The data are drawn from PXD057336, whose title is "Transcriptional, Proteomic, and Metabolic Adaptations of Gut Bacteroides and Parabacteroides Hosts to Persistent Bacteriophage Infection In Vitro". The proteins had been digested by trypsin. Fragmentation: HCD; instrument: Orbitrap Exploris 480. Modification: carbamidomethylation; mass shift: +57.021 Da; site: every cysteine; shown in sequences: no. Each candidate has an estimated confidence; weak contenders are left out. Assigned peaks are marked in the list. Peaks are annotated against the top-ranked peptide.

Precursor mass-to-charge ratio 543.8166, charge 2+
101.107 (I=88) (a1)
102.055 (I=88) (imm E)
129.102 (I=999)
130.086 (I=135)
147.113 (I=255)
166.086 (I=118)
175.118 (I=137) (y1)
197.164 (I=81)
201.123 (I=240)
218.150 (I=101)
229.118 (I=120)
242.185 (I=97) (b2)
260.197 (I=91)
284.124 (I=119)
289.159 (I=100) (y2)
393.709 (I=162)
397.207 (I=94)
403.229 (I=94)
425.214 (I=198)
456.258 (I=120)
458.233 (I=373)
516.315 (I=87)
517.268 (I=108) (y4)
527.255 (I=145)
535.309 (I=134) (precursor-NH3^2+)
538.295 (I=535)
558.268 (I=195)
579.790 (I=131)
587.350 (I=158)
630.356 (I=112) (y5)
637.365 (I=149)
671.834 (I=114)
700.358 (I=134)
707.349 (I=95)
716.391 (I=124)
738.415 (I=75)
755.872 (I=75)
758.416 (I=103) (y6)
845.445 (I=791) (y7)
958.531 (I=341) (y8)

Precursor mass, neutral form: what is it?
1085.619 Da, calculated as (m/z − 1.00728) × 2.

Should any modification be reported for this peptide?
No.

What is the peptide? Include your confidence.
KLSQIVENR
Probability: 99%
Looks chimeric with: ARLDKSDEEAINAAK (3+), giving 147.113 (y1), 218.150 (y2), 403.229 (y4), 456.258 (b4), 516.315 (y5), 587.350 (y6), 716.391 (y7)